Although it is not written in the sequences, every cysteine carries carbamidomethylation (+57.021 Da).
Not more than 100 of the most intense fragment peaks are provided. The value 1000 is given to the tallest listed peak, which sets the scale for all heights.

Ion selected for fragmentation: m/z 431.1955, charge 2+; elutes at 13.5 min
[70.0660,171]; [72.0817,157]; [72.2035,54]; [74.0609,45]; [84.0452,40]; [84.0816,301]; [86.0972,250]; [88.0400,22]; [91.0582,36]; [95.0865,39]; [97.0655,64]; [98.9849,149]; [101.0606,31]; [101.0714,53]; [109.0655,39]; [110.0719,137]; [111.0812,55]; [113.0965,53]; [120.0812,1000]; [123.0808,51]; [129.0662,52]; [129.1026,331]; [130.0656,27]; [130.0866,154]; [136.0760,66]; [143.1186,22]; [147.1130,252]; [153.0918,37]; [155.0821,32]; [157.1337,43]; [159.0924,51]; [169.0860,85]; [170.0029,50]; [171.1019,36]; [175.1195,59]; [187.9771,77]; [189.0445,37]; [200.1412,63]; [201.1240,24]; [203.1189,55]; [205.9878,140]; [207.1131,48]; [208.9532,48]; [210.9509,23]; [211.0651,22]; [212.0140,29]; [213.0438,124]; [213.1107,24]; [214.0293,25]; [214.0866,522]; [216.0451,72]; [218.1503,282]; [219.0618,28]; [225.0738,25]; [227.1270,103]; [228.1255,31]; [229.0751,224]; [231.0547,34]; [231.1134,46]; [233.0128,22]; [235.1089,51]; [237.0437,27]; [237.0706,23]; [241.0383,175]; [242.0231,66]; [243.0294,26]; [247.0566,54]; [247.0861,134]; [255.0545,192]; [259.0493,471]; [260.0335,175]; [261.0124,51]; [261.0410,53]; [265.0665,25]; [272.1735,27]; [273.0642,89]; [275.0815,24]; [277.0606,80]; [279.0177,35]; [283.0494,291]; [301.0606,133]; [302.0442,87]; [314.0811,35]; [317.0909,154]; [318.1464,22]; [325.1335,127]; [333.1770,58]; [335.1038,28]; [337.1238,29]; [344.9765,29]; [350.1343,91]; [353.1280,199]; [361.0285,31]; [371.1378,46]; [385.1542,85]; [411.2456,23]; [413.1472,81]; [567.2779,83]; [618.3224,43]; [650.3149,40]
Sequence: FM(ox)SFDAK
Confidence: confident
Elemental formula: C39H56N8O12S; Explained intensity: 28%; From protein: DNA-directed RNA polymerase subunit beta' (rpoC, A0A0K2G9J9); Position in protein: 942-948; Taxon: Nitrospira moscoviensis; Neutral mass: 860.376 Da
Interpreted peaks:
imm K-NH3: 84.0816
imm D: 88.0400
imm F: 120.0812
y1-H2O+: 129.1026
y1-NH3+: 130.0866
y1+: 147.1130
y2-H2O+: 200.1412
y2-NH3+: 201.1240
y2+: 218.1503
b2-CH4SO+: 231.1134
b3-CH4SO+: 318.1464
y3+: 333.1770
y5+: 567.2779
y6-CH4SO+: 650.3149

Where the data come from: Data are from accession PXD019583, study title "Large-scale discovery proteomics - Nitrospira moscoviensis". In terms of species, the sample is from Nitrospira moscoviensis. Enzymatic digestion was performed using trypsin. Instrument | Q Exactive.